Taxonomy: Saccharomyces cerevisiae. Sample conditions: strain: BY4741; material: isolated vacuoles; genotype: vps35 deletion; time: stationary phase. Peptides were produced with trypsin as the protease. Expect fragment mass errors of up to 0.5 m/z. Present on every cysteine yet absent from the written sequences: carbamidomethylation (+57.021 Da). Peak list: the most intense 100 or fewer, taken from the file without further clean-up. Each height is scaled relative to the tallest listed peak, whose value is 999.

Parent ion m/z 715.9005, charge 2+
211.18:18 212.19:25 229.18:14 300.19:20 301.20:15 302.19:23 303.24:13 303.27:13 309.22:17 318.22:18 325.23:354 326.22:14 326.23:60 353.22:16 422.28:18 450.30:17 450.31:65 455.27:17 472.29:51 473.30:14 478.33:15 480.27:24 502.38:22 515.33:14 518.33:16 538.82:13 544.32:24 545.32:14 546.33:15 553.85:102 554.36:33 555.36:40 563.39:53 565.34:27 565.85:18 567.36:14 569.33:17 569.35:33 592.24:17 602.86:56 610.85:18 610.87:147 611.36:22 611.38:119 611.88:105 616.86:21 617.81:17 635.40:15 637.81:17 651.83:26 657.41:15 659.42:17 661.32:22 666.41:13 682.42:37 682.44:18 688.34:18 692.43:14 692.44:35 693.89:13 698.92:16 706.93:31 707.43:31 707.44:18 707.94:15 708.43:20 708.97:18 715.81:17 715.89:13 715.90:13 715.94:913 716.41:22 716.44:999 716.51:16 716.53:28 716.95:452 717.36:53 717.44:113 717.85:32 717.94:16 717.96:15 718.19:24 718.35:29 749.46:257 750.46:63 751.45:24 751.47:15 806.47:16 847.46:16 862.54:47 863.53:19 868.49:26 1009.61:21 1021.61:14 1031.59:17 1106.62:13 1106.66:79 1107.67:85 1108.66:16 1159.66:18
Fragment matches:
  303.24 y3
  450.31 y4
  563.39 y5
  692.44 y6
  749.46 y7
  862.54 y8
  1009.61 y9
  1106.66 y10
  553.85 y10^2+
  610.87 y11^2+
  211.18 b2
  325.23 b3
  422.28 b4
  569.35 b5
  682.42 b6
  868.49 b8
  546.33 y5-NH3
  706.93 precursor-H2O^2+
  750.46 y7 isotope
  863.53 y8 isotope
Best hit: PLNPFLGELFVGK [0.90]
Mods: none
Formula: C70H107N15O17
Mass error: -7.3 ppm
Matched intensity: 25%
Bonds covered: 9 of 12
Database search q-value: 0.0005
Organism: Saccharomyces cerevisiae